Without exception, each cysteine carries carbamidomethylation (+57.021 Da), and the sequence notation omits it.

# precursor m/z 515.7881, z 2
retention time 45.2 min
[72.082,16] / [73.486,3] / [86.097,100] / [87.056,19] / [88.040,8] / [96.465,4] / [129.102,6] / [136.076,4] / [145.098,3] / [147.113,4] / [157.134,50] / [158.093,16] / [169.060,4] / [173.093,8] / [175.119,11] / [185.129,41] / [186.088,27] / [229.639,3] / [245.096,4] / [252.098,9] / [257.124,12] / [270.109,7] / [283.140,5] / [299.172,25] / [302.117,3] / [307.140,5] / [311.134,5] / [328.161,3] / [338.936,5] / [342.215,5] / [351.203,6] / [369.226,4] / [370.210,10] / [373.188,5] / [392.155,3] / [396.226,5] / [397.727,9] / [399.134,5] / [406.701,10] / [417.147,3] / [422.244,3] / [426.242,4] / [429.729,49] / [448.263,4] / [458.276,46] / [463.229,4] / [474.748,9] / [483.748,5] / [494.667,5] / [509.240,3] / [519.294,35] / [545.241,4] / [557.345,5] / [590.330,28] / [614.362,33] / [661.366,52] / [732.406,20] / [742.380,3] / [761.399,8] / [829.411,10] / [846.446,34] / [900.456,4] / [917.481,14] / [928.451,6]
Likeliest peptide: LANAAAPAGFK - very strong
Modifications: none
Formula: C47H75N13O13
Calculated monoisotopic mass: 1029.5607 Da
Mass error: +0.9 ppm
Matched intensity: 60%
From protein: phosphoethanolamine N-methyltransferase (WBGene00106329, A0A454XWE5)
Taxon: Pristionchus pacificus
Peak assignments:
86.10	Imm-L/I
661.37	y7
157.13	a2
185.13	b2
519.29	y5
846.45	y9
590.33	y6
186.09	int(AN)
299.17	b3
732.41	y8
87.06	Imm-N
158.09	int(AN-CO)
917.48	y10
257.12	int(ANA)
370.21	b4
351.20	y3
129.10	y1-H2O
373.19	int(PAGF)
342.22	a4
147.11	y1
900.46	y10-NH3
328.16	int(ANAA)
422.24	y4

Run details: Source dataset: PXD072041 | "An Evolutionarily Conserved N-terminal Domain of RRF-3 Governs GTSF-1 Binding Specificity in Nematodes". Species listed for the study: Caenorhabditis briggsae and Pristionchus pacificus. The sample: material: whole animals (gravid adults); genotype: wild type; treatment: IgG control (rabbit IgG); time: adult; extract: immunoprecipitation. Digestion was done with trypsin. Setup: Q Exactive Plus, HCD.